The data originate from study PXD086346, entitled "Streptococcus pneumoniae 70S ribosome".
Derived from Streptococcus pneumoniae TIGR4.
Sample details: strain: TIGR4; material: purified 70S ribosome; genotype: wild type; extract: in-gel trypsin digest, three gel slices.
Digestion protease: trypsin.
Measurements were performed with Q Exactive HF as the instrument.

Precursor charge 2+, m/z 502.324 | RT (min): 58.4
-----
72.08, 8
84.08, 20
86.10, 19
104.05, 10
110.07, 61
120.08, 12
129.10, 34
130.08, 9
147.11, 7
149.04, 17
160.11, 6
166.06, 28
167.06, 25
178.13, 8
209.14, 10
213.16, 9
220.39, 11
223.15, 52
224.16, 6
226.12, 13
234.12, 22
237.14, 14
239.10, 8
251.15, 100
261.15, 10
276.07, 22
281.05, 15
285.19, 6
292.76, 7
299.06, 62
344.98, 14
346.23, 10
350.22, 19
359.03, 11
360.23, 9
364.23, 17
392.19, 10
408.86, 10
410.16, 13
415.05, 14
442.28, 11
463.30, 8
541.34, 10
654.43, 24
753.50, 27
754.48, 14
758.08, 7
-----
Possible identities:
1) LHVIVPLGR [firm]
Mods: none
Share of listed intensity explained: 39%
Bond coverage: 4 of 8
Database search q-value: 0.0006
From protein: UDP-N-acetylglucosamine--N-acetylmuramyl-(pentapeptide) pyrophosphoryl-undecaprenol N-acetylglucosamine transferase (murG, P0CB60)
Position in protein: 272-280
Organism: Streptococcus pneumoniae
Marked peaks: y4+ at 442.28, y5+ at 541.34, y6+ at 654.43, y7+ at 753.50, b2+ at 251.15, b3+ at 350.22, b4+ at 463.30, a2+ at 223.15, Imm-V at 72.08, Imm-L/I at 86.10, Imm-H at 110.07